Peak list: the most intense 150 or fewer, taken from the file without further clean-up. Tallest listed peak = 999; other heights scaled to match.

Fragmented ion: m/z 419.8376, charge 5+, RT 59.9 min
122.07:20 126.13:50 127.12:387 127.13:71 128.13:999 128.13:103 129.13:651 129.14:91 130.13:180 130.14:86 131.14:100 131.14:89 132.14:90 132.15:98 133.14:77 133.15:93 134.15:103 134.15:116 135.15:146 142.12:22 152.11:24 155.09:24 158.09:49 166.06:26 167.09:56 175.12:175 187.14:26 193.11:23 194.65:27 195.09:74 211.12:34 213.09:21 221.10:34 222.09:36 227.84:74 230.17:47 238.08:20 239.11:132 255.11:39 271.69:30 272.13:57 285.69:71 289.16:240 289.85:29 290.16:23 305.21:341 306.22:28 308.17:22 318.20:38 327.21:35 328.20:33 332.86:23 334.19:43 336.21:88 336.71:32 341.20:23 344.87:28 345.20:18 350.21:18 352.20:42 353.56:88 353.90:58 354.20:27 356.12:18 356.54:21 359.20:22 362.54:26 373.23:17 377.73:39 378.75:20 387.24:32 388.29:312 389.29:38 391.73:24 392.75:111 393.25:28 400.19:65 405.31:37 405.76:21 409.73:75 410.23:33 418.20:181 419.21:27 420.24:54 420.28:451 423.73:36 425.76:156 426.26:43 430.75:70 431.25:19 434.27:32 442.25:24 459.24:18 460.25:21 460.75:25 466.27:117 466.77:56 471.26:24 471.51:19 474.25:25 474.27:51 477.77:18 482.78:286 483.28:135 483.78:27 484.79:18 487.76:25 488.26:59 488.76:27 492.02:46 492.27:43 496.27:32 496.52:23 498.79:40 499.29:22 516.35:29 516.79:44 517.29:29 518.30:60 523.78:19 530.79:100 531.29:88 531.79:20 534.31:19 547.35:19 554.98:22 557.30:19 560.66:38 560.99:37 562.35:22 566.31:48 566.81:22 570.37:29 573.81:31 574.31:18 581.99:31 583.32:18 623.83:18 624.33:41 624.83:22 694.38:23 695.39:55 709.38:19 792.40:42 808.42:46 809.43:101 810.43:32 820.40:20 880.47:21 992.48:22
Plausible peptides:
1. LTHK[+304.2071]M[+15.9949]EANK[+304.2071]ENR [high, 99%]
Modified residues: a TMTpro tag on K4, oxidation on M5 and a TMTpro tag on K9 | Chemical formula: C76[13C]14H153N23[15N]4O27S | Monoisotopic mass: 2094.1501 Da | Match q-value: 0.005 | Protein: Stathmin (STMN1, P16949) | Residues: 101-112 | Neutral mass: 2094.152 Da
Fragment annotation:
m/z 175.12: y1
m/z 289.16: y2
m/z 418.20: y3
m/z 425.76: y4^2
m/z 482.78: y5^2
m/z 518.30: y6^2
m/z 581.99: y9^3
m/z 352.20: b3
m/z 392.75: b4^2
m/z 466.27: b5^2
m/z 530.79: b6^2
m/z 354.20: b6^3
m/z 566.31: b7^2
m/z 158.09: y1-17
m/z 272.13: y2-17
m/z 400.19: y3-18
m/z 474.27: y5-17^2
m/z 573.81: y7-18^2
m/z 334.19: b3-18
m/z 557.30: b7-18^2
m/z 187.14: a2
m/z 709.38: internal K[+304.2071]M[+15.9949]E
m/z 305.21: cleaved tag
m/z 126.13: reporter
m/z 127.12: reporter
m/z 127.13: reporter
m/z 128.13: reporter
m/z 128.13: reporter
m/z 129.13: reporter
m/z 129.14: reporter
m/z 130.13: reporter
m/z 130.14: reporter
m/z 131.14: reporter
m/z 131.14: reporter
m/z 132.14: reporter
m/z 132.15: reporter
m/z 133.14: reporter
m/z 133.15: reporter
m/z 134.15: reporter
m/z 134.15: reporter
m/z 135.15: reporter
m/z 290.16: y2 iso1
m/z 306.22: cleaved tag iso1
m/z 393.25: b4^2 iso1
m/z 419.21: y3 iso1
m/z 426.26: y4^2 iso1
m/z 466.77: b5^2 iso1
m/z 483.28: y5^2 iso1
m/z 483.78: y5^2 iso2
m/z 531.29: b6^2 iso1
m/z 531.79: b6^2 iso2
m/z 566.81: b7^2 iso1
m/z 574.31: y7-18^2 iso1

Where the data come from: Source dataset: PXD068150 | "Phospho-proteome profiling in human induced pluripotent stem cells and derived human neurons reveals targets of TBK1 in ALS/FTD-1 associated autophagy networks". Organism(s): Homo sapiens. Sample details: method: TMTpro 18-plex, Orbitrap HCD MS2. Proteins were subjected to digestion with trypsin. The method of fragmentation was HCD.